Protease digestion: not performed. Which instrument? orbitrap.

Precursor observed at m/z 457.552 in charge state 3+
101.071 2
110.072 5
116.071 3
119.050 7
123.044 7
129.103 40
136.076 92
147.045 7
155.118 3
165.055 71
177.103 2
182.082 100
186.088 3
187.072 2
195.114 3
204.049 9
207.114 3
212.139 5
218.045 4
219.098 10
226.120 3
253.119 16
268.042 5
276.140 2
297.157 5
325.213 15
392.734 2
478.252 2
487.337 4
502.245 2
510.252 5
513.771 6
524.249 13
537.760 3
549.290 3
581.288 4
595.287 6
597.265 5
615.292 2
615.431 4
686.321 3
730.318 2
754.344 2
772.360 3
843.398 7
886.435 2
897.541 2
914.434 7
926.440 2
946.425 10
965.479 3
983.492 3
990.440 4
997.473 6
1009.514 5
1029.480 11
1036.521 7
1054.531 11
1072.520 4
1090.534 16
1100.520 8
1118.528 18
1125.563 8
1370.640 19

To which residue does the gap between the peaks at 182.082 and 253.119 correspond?
The distance between the peaks is 71.037, which fits the residue mass of alanine (A), 71.037.

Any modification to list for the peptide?
Yes. On the peptide: oxidation on M2.

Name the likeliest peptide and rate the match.
KM[+15.9949]LDDRGNTAAY 99%

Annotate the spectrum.
y1 +Y	182.082
y2 +A	253.119
b2 +KM[+15.9949]	276.140
b3^2 +L	195.114
b9^2	524.249
b10 +A	1118.528
b11^2 +A	595.287
b2-64	212.139
b9-64	983.492
b9-18	1029.480
b10-64	1054.531
b10-18	1100.520
b11-64	1125.563
a10	1090.534
precursor	1370.640
imm Y	136.076

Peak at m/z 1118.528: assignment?
m/z 1118.528 is due to b10, that is, the first 10 residues (KMLDDRGNTA), charge 1+.